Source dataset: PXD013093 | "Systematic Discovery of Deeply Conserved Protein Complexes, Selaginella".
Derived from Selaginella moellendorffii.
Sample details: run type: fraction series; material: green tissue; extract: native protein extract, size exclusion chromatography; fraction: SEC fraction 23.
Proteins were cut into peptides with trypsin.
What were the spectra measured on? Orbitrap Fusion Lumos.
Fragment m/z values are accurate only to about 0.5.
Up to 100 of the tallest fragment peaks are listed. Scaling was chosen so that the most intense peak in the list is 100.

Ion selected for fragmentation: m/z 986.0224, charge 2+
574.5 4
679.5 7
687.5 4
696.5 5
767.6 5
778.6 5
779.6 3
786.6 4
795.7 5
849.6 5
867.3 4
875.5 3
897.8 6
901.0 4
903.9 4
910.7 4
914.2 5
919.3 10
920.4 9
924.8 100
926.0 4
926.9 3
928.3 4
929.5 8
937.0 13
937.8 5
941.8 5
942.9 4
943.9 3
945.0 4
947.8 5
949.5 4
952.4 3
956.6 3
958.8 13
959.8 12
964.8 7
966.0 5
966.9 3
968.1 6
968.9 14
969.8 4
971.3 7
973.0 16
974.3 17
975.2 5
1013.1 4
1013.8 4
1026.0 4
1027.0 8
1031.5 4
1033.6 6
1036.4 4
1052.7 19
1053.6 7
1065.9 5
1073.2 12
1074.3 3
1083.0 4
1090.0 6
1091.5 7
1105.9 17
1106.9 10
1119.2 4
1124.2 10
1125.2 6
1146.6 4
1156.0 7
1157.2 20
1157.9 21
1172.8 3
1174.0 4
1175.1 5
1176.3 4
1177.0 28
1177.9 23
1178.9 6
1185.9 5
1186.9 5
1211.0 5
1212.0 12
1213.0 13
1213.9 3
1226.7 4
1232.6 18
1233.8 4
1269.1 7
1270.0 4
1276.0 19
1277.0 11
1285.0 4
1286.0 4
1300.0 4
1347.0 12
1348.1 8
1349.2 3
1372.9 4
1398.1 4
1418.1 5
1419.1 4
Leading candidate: VPENNAAVAFGDVLGLAWK
Match confidence: 0.99
Modifications: none
Formula: C91H139N23O26
Explained intensity: 27%
Bonds covered: 7 of 18
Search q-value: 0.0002
Neutral mass: 1970.030 Da
Order taken from the database: V1-A6, G11-D12, V13-L14, G15-K19
Marked peaks:
y(5)	574.5
y(7)	786.6
y(9)	958.8
y(10)	1105.9
y(11)	1177.0
y(12)	1276.0
y(13)	1347.0
b(7)	696.5
b(8)	795.7
b(10)	1013.8
b(7)-NH3	679.5
b(8)-NH3	778.6
b(9)-NH3	849.6
b(11)-H2O	1052.7
a(8)	767.6
b(8)-NH3 isotope	779.6
b(11)-H2O isotope	1053.6
y(10) isotope	1106.9
y(11) isotope	1177.9
y(12) isotope	1277.0
y(13) isotope	1348.1